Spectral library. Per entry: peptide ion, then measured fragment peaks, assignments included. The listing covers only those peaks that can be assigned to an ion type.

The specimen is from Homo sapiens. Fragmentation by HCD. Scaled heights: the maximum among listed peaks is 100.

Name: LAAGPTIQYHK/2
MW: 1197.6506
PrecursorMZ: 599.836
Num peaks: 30
129.103 6 y1-18
130.087 6 y1-17
147.114 16 y1
157.135 65 a2
185.130 100 b2
200.104 6 int AAG
242.152 9 int IQ
256.167 16 b3
266.163 11 y2-18
284.174 20 y2
301.130 8 int YH
313.188 14 b4
434.741 8 y7-18(2+)
443.745 70 y7(2+)
447.238 20 y3
463.252 13 y8-18(2+)
472.257 70 y8(2+)
498.769 11 y9-18(2+)
507.776 62 y9(2+)
543.294 23 y10(2+)
557.287 8 y4-18
558.275 8 y4-17
575.298 27 y4
688.381 23 y5
740.376 6 int PTIQYH
789.432 20 y6
886.483 68 y7
943.506 59 y8
1014.543 78 y9
1085.579 14 y10
Posterior probability: 99%

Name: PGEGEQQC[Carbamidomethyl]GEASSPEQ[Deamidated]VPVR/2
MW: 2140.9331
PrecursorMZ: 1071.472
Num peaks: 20
175.118 17 y1
354.213 10 y3-17
371.239 100 y3
470.191 32 b5
470.308 42 y4
598.245 15 b6
599.348 13 y5
726.304 18 b7
825.452 83 y7
912.477 18 y8
999.508 45 y9
1062.471 46 precursor-18(2+)
1062.960 87 precursor-17(2+)
1230.472 14 b12
1256.613 54 y12
1317.505 14 b13
1416.643 44 y13
1417.639 61 y13 M+1
1544.686 13 y14
1771.715 15 b17
Posterior probability: 99%

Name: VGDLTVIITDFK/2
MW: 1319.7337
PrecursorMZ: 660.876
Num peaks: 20
120.082 20 immonium F
129.103 19 a2
147.113 8 y1
157.098 11 b2
173.128 6 int TV-28
201.124 24 int TV
272.124 100 b3
286.140 5 int GDL
294.181 41 y2
387.188 6 int GDLT
409.209 6 y3
468.246 34 b5-18
486.256 19 b5
510.258 38 y4
567.317 10 b6-18
623.342 42 y5
736.426 86 y6
835.494 65 y7
936.540 67 y8
1221.674 31 y11
Posterior probability: 99%